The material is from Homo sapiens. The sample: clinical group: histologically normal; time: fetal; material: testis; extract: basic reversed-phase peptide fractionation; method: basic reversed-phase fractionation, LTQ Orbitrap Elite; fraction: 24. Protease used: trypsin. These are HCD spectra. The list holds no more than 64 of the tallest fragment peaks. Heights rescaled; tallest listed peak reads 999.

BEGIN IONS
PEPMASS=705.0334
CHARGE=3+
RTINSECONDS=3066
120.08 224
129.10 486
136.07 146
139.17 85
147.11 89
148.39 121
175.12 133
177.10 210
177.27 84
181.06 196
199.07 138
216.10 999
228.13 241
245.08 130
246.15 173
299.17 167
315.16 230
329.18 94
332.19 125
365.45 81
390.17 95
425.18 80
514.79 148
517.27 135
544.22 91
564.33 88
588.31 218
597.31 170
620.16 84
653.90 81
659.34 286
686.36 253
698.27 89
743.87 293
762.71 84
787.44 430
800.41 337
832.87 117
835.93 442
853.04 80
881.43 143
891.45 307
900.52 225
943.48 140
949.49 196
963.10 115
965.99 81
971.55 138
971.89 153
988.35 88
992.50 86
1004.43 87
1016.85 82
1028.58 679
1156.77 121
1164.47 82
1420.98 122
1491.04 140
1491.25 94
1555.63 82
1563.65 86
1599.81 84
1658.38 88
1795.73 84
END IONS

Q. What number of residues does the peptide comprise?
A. Residues: 21.

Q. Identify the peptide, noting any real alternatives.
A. SQVQALDDEVGALKAAAAEAR, probability 0.99

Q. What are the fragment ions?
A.
- 175.12: y1
- 199.07: b2-17
- 216.10: b2
- 228.13: QV internal
- 245.08: DE internal
- 246.15: y2
- 299.17: VQA internal
- 315.16: b3
- 514.79: y11^2+
- 517.27: y5
- 564.33: y12^2+
- 588.31: y6
- 659.34: y7
- 686.36: y14^2+
- 743.87: y15^2+
- 787.44: y8
- 800.41: y16^2+
- 835.93: y17^2+
- 891.45: y18-17^2+
- 900.52: y9
- 949.49: y19^2+
- 971.55: y10
- 1028.58: y11
- 1599.81: y16

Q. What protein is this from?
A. Multimerin-2 (MMRN2, Q9H8L6), residues 566 to 586.